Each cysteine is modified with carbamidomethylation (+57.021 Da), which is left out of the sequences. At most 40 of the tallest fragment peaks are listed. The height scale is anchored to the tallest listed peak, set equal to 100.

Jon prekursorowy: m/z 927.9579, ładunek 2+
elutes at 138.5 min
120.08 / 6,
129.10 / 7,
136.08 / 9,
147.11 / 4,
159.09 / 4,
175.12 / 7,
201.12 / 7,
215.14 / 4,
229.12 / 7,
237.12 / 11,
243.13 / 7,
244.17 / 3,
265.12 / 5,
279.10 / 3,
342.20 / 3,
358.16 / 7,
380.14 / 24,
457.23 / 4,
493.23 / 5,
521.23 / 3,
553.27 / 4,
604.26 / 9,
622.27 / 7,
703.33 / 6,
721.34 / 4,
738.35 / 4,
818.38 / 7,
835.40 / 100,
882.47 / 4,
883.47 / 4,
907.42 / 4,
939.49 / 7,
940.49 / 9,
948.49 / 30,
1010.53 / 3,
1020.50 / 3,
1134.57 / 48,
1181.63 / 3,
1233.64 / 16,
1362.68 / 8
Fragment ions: y1 at 175.12, y4 at 553.27, y6 at 738.35, y7 at 835.40, y8 at 948.49, y9 at 1134.57, y10 at 1233.64, y11 at 1362.68, b2 at 265.12, b3 at 380.14, b4 at 493.23, b5 at 622.27, b6 at 721.34, b7 at 907.42, b8 at 1020.50, y7-NH3 at 818.38, b5-H2O at 604.26, b6-H2O at 703.33, a2 at 237.12, int DL-CO at 201.12, int LE-CO at 215.14, int DL at 229.12, int LE at 243.13, int YD at 279.10, int LEV at 342.20, int DLE at 358.16, int DLEV at 457.23, int YDLE at 521.23, Imm-Y at 136.08, Imm-W at 159.09
First choice: TYDLEVWLPGQQSYR [confident, 99%]
PTMs: none
Elemental formula: C85H123N21O26
Bond coverage: 10 of 14
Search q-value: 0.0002
Order taken from the database: T1-Y2, G10-Q11, Q12-Y14

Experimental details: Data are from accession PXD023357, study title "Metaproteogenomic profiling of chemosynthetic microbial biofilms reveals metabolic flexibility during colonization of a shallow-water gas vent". Sample details: organism: microbial mat metagenome (Epsilon- and Gammaproteobacteria); material: filamentous microbial biofilm; setting: shallow-water marine gas vent, about 3 m depth; extract: total protein, Laemmli buffer and urea, in-gel trypsin digest; method: label-free nanoLC-MS/MS, C18, Q Exactive HF, data-dependent acquisition. Peptides were generated by digestion with trypsin.